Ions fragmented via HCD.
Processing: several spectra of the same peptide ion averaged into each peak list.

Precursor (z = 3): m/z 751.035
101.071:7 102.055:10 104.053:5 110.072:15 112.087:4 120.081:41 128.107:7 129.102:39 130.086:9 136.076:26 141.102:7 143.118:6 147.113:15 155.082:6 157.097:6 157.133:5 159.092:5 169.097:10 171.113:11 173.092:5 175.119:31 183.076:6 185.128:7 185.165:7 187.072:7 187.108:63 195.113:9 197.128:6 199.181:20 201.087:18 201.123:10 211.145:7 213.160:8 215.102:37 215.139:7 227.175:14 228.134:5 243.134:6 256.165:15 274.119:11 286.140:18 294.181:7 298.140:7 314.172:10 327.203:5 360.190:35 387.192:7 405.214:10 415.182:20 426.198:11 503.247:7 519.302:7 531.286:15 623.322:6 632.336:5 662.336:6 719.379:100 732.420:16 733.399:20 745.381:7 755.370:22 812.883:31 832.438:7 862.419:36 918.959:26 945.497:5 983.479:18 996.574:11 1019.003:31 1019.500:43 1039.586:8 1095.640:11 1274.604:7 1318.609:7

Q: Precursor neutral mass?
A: The neutral mass is 2250.083 Da, from (m/z − 1.00728) × 3.

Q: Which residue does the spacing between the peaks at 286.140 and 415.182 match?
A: Peak-to-peak difference 129.042; matches glutamate (E), residue mass 129.043.

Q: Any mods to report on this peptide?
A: No, none to report.

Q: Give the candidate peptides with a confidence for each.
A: DVAELVDWFDARDPNPHVR, firm, 99%

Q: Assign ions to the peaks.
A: y1 (175.119), y9++ (531.286), y11++ (662.336), y12++ (755.370), y13++ (812.883), y14++ (862.419), y15++ (918.959), y16++ (983.479), y17++ (1019.003), b2 (215.102), b3 (286.140), b4 (415.182), a2 (187.108), a4 (387.192), int. VA-CO (143.118), int. VA (171.113), int. AE-CO (173.092), int. AE-H2O (183.076), int. LV-CO (185.165), int. DA (187.072), int. AE (201.087), int. LV (213.160), int. EL-CO (215.139), int. EL (243.134), int. AEL (314.172), imm. E (102.055), imm. H (110.072), imm. R-NH3 (112.087), imm. F (120.081), imm. W (159.092), y17++ M+1 (1019.500)

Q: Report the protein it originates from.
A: Luciferase-like monooxygenase (yhbW, P0ADV5), residues 138 to 156.

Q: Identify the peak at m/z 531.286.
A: The ion at m/z 531.286 is y9++, corresponding to the last 9 residues (ARDPNPHVR), charge 2+.